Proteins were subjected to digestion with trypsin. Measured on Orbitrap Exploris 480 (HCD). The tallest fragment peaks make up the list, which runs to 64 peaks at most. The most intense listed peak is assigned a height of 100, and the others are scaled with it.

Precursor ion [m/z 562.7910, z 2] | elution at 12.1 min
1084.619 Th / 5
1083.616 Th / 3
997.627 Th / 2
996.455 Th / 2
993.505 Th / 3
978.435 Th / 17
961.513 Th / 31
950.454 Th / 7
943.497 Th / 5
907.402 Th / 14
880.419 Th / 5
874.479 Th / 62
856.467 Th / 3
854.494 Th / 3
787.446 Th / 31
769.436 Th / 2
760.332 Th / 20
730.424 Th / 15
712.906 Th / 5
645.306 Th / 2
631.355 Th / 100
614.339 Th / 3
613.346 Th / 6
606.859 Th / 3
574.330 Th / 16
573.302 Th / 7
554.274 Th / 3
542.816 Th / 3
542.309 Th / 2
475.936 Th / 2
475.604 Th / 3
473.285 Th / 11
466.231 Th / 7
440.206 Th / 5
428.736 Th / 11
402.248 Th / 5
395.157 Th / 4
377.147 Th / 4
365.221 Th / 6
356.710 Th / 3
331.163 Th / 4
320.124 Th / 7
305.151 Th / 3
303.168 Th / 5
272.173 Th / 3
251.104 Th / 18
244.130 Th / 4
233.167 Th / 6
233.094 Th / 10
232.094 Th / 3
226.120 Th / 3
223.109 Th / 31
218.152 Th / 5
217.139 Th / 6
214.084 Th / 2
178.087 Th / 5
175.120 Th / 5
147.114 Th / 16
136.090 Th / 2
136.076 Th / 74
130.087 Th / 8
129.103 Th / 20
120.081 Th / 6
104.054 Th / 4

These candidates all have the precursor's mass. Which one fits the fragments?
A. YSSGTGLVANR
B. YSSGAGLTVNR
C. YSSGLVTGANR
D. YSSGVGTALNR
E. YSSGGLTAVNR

Choice D, YSSGVGTALNR.

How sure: firm, 99%
Ion assignments:
  136.076 Imm-Y
  175.120 y1
  214.084 int. SSG-H2O
  223.109 a2
  226.120 int. SGV-H2O
  232.094 int. SSG
  233.094 b2-H2O
  244.130 int. SGV
  251.104 b2
  320.124 b3-H2O
  331.163 int. SSGV
  356.710 y7-H2O 2+
  377.147 b4-H2O
  395.157 b4
  402.248 y3
  428.736 y9-H2O 2+
  473.285 y4
  554.274 p-NH3 2+
  574.330 y5
  613.346 y6-H2O
  631.355 y6
  730.424 y7
  769.436 y8-H2O
  787.446 y8
  856.467 y9-H2O
  874.479 y9
  943.497 y10-H2O
  950.454 b10
  961.513 y10